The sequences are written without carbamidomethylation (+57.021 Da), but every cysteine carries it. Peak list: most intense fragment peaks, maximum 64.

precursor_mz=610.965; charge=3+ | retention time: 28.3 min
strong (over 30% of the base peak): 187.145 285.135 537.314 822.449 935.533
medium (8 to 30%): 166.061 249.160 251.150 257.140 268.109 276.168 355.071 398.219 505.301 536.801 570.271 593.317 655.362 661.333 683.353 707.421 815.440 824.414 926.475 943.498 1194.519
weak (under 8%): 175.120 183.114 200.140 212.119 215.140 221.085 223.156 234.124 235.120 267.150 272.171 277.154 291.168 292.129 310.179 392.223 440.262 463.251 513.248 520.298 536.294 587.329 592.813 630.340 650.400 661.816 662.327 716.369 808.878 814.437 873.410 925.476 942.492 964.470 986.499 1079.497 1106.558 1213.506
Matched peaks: [(291.168, "y3 +SGK"), (505.301, "y5 +IT"), (661.333, "b5"), (1213.506, "b9")]
Peptide matches:
1) IRFDEYCDNIITSGK: fairly high
Mods: only the fixed ones; Formula: C79H123N21O27S; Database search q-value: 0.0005; Neutral mass: 1829.873 Da; Residues the ladder does not order: I1-E5, Y6-N9, I11-T12, S13-K15
Another precursor seems to contribute: FHLDGIPPAPR (2+), giving y1 175.120, y2 272.171, b2 285.135, b3 398.219, y4 440.262, b4 513.248, y5 537.314, b5 570.271, y6 650.400, b6 683.353, y7 707.421, y8 822.449, y9 935.533

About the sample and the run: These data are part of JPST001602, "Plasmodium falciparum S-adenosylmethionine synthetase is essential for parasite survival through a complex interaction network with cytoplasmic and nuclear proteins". Digested with trypsin. Fragmentation type: HCD.